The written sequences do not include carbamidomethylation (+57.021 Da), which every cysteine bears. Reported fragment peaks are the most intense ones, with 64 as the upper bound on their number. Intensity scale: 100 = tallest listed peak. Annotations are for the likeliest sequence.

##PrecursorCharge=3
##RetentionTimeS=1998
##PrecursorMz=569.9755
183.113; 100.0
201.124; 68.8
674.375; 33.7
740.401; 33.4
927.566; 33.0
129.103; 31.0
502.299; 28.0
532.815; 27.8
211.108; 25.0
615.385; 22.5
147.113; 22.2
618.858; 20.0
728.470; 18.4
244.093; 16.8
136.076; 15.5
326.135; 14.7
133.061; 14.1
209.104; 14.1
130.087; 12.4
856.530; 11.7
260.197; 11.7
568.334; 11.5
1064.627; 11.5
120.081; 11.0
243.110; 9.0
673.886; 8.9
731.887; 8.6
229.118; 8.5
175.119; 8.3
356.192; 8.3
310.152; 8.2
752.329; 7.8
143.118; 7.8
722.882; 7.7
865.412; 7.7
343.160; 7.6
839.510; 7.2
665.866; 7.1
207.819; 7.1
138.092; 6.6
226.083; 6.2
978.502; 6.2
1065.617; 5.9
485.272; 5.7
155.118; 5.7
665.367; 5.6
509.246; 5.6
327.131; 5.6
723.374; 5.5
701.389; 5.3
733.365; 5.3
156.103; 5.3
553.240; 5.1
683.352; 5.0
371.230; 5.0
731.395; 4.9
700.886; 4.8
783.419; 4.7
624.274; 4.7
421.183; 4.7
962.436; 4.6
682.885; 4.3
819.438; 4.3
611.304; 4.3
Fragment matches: 201.124 -> a2, 674.375 -> y12-NH3^2, 740.401 -> y13^2, 927.566 -> y8, 129.103 -> y1-H2O, 502.299 -> y4, 532.815 -> y9^2, 211.108 -> b2-H2O, 615.385 -> y5, 147.113 -> y1, 618.858 -> y11^2, 728.470 -> y6, 244.093 -> int(DQ), 326.135 -> b3-H2O, 209.104 -> int(AH), 130.087 -> y1-NH3, 856.530 -> y7, 260.197 -> y2, 568.334 -> y10^2, 1064.627 -> y9, 243.110 -> int(NQ), 673.886 -> y12-H2O^2, 731.887 -> y13-NH3^2, 229.118 -> b2, 356.192 -> int(LNQ), 310.152 -> int(TAH), 343.160 -> int(VDQ), 485.272 -> y4-NH3, 371.230 -> y3-NH3, 731.395 -> y13-H2O^2, 962.436 -> b9-H2O, 682.885 -> y12^2
Candidate peptides: {"EVDQTAHAQLLNQLK": 0.99}
Monoisotopic mass: 1706.8951 Da; Mass error: +5.6 ppm; Intensity explained: 64%; Measured neutral mass: 1706.905 Da; Order not shown by the fragments: E1-V2, N12-Q13

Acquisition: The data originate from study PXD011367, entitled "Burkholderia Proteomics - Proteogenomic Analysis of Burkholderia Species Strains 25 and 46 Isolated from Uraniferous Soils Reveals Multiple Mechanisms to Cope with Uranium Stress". Sample species: Burkholderia sp. H5.7(2011). Sample conditions: strain: SRS-46; genome: SAMN08567954; material: cells; treatment: uranyl nitrate; dose: 1000 µM uranium; time: 1 day; medium: 4 M medium with 0.04% yeast extract. Proteins were subjected to digestion with trypsin. The peptides were measured on Q Exactive.